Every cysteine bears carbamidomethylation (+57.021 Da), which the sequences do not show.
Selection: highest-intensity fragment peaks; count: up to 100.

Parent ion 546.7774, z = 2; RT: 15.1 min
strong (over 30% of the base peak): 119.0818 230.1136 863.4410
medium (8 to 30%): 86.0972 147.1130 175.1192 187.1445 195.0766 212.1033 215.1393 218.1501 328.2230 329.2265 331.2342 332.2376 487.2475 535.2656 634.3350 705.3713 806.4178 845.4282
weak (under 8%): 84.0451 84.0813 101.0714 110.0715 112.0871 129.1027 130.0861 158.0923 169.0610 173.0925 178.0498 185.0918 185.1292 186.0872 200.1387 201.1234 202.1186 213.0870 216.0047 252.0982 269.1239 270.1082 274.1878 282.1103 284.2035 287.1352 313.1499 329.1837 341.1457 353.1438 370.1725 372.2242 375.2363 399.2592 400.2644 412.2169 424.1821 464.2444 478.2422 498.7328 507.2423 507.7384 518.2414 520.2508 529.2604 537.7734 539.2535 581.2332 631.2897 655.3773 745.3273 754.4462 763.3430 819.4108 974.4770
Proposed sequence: TQGTAVCTVR
Conf.: very high, 99%
PTMs: only the fixed ones | Mass error: +0.8 ppm | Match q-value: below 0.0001 | Organism: Frankia alni
Assignments: 84.0451 [immonium Q-NH3]; 101.0714 [immonium Q]; 112.0871 [immonium R-NH3]; 158.0923 [y1-NH3]; 173.0925 [internal TA]; 175.1192 [y1]; 186.0872 [internal QG]; 201.1234 [internal TV]; 202.1186 [a2]; 212.1033 [b2-H2O]; 213.0870 [b2-NH3]; 230.1136 [b2]; 269.1239 [b3-H2O]; 270.1082 [b3-NH3]; 274.1878 [y2]; 287.1352 [b3]; 329.1837 [internal GTAV]; 370.1725 [b4-H2O]; 375.2363 [y3]; 487.2475 [y9-H2O^2+]; 518.2414 [y4-NH3]; 535.2656 [y4]; 537.7734 [p-H2O^2+]; 634.3350 [y5]; 705.3713 [y6]; 806.4178 [y7]; 845.4282 [y8-H2O]; 863.4410 [y8]; 974.4770 [y9-NH3]

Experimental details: The sample was sourced from Frankia alni ACN14a. Conditions of this sample: strain: ACN14a. Digestion of the proteins employed trypsin. What were the spectra measured on? Q Exactive.